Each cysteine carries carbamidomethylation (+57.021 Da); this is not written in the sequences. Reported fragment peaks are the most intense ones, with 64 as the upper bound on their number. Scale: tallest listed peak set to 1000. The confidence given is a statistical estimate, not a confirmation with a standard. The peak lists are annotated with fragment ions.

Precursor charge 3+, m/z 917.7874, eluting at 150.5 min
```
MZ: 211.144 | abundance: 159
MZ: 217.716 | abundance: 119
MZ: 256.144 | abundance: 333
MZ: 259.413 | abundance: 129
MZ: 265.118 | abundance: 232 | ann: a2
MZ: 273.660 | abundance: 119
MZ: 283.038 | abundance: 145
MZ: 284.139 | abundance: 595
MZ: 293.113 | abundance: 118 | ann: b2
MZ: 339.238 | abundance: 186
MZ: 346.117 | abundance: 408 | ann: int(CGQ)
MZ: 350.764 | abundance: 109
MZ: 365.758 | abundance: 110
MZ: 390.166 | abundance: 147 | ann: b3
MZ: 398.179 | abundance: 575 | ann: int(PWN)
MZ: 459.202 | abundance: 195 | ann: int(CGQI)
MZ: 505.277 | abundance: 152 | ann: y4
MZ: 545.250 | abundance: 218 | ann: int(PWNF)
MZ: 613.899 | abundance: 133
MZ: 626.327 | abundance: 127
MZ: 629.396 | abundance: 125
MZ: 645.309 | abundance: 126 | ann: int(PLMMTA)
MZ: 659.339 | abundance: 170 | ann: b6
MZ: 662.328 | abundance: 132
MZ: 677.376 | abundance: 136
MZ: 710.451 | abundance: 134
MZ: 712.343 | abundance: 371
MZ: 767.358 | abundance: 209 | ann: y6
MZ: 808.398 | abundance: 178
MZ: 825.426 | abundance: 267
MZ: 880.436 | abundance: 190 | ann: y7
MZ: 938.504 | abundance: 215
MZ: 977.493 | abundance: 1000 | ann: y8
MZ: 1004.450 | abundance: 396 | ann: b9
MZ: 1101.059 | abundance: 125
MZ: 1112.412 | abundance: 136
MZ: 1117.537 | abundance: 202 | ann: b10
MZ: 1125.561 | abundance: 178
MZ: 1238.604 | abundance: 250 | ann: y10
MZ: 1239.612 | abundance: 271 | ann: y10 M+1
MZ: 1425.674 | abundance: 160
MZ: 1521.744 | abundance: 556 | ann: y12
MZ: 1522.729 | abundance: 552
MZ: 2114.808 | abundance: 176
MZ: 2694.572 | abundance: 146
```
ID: YEPIGVCGQIIPWNFPLMMTAWK
How sure: confident
Chemical formula: C130H191N29O31S3; Mass error: -0.7 ppm; Matched intensity: 51%; Backbone bonds with an ion: 11 of 22; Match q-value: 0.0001; Source protein: Aldehyde dehydrogenase 1 family, member A2 (ALDH1A2, A0A671YRP8); Position in protein: 191-213; Precursor neutral mass: 2750.340 Da; Order not fixed by the main ion series: Y1-E2, I4-V6, C7-Q9, P12-W13, N14-F15, T20-K23

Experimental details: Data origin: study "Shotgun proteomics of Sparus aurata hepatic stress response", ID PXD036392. This sample is of Sparus aurata origin. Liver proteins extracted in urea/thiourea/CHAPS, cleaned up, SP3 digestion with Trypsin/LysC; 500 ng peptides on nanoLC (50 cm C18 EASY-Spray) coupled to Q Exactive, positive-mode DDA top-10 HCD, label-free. Sample conditions: material: liver; trial: net handling; time: 45 days. Proteins were subjected to digestion with trypsin. Instrument = Q Exactive.